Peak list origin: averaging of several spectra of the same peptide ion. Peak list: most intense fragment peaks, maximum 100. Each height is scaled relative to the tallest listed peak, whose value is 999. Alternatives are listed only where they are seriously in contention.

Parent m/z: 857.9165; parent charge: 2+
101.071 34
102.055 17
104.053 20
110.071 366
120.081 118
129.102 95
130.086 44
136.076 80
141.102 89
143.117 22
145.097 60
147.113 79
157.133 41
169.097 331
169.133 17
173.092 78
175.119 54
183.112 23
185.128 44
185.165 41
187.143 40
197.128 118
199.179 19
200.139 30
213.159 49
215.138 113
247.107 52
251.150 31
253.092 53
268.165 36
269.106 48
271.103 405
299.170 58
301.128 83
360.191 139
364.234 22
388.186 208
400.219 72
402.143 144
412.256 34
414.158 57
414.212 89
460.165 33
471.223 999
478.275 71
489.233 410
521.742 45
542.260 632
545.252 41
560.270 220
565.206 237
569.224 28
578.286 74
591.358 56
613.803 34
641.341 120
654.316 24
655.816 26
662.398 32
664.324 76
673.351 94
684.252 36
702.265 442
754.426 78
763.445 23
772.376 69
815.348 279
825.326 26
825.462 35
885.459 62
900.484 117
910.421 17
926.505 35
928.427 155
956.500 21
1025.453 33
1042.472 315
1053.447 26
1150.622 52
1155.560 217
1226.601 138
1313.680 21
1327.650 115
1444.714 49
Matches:
1. Q(-17.03)YITALNIIHYMHD, very high, 99%
Molecular formula: C79H115N19O22S | Calculated monoisotopic mass: 1713.8185 Da | Protein's organism: Escherichia coli | Residues the ladder does not order: Q1-I3, H13-D14
Ions assigned: immonium M 104.053, immonium H 110.071, immonium Y 136.076, int TA-28 145.097, int AL-28 157.133, int TA 173.092, int AL 185.128, int IT-28 187.143, int IT-18 197.128, int IT 215.138, a2 247.107, int IH 251.150, y2-18 253.092, int MH 269.106, y2 271.103, int ALN 299.170, int HY 301.128, a3 360.191, int IIH 364.234, b3 388.186, int TALN 400.219, y3 402.143, int ALNI 412.256, int IHY 414.212, b4-18 471.223, int NIIH 478.275, b4 489.233, y8^2 521.742, b5-18 542.260, int IHYM 545.252, b5 560.270, y4 565.206, int HYMH 569.224, y9^2 578.286, y10^2 613.803, y11-17^2 655.816, y11^2 664.324, b6 673.351, y5-18 684.252, y5 702.265, y6 815.348, b8 900.484, y7-18 910.421, y7 928.427, y8-17 1025.453, y8 1042.472, b10 1150.622, y9 1155.560, y10 1226.601, b11 1313.680, y11 1327.650, b12 1444.714

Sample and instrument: The sample analysed here came from Escherichia coli. Fragmentation type: HCD.